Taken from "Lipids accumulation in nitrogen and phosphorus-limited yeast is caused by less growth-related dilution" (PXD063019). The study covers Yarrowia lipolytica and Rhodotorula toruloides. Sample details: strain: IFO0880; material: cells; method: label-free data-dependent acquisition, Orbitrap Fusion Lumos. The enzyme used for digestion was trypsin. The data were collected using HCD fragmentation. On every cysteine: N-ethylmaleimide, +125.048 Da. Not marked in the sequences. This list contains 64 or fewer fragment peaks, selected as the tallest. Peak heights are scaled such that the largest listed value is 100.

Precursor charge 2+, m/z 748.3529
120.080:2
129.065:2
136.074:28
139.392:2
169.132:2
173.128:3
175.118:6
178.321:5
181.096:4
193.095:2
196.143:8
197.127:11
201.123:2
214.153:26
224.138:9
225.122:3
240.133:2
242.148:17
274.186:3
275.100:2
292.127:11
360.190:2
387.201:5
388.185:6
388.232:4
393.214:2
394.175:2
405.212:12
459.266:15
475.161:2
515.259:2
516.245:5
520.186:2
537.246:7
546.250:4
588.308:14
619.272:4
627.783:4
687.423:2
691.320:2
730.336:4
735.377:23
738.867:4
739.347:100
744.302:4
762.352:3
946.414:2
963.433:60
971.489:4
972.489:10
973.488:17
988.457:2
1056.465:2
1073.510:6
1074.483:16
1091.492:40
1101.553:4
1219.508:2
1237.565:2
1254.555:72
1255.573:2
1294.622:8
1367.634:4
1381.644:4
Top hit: QLYQCFEANVR, probability 99%
Modified residues: only the fixed ones | Share of listed intensity explained: 77% | Backbone bonds with an ion: 10 of 10 | Residues the ladder does not order: none
Labelled peaks:
immonium F: 120.080
immonium Y: 136.074
y1+: 175.118
a2+: 214.153
b2-H2O+: 224.138
b2-NH3+: 225.122
b2+: 242.148
y2+: 274.186
int YQ: 292.127
b3-H2O+: 387.201
b3-NH3+: 388.185
y3+: 388.232
b3+: 405.212
y4+: 459.266
b4-H2O+: 515.259
b4-NH3+: 516.245
int YQC: 520.186
y8-H2O++: 537.246
y8++: 546.250
y5+: 588.308
y9-NH3++: 619.272
y9++: 627.783
y6+: 735.377
p-H2O++: 739.347
b5-NH3+: 744.302
y7-NH3+: 946.414
y7+: 963.433
y8+: 1091.492
y9+: 1254.555
y10+: 1367.634